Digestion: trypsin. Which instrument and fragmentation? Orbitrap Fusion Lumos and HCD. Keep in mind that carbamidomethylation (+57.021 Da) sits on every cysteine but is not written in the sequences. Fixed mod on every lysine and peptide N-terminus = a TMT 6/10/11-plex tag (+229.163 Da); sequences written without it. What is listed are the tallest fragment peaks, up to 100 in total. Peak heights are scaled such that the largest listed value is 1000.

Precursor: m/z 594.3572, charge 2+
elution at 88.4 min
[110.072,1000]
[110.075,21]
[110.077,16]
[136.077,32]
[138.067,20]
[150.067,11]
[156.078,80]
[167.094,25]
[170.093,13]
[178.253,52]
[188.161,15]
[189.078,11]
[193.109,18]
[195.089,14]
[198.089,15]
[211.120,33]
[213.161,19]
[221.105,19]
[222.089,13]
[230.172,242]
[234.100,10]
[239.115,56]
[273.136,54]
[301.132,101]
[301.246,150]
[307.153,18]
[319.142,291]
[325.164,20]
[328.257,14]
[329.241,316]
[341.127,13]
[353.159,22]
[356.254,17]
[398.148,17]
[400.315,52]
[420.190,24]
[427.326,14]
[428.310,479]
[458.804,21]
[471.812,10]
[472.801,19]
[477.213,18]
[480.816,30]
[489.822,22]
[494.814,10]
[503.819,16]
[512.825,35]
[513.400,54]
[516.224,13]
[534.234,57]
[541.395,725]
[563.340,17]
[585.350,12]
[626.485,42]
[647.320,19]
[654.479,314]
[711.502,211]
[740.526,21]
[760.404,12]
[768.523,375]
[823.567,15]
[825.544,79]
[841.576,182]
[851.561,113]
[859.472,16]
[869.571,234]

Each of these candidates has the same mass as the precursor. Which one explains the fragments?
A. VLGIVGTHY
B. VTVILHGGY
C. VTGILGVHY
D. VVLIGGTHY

D fits best. Number of matched b and y ions: 9 for A, 3 for B, 5 for C and 15 for D.

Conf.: 0.99
Annotated peaks:
y2: 319.142
y3: 420.190
y4: 477.213
y5: 534.234
y6: 647.320
y7: 760.404
y8: 859.472
b1: 329.241
b2: 428.310
b3: 541.395
b4: 654.479
b5: 711.502
b6: 768.523
b7: 869.571
b8 2+: 503.819
y2-H2O: 301.132
y5-H2O: 516.224
b7-H2O: 851.561
b8-H2O 2+: 494.814
a1: 301.246
a2: 400.315
a3: 513.400
a4: 626.485
a6: 740.526
a7: 841.576
parent-H2O 2+: 585.350
internal TH-CO: 211.120
internal VL: 213.161
internal TH-H2O: 221.105
internal TH: 239.115
internal GGTH: 353.159
immonium H: 110.072
immonium Y: 136.077
tag ion: 230.172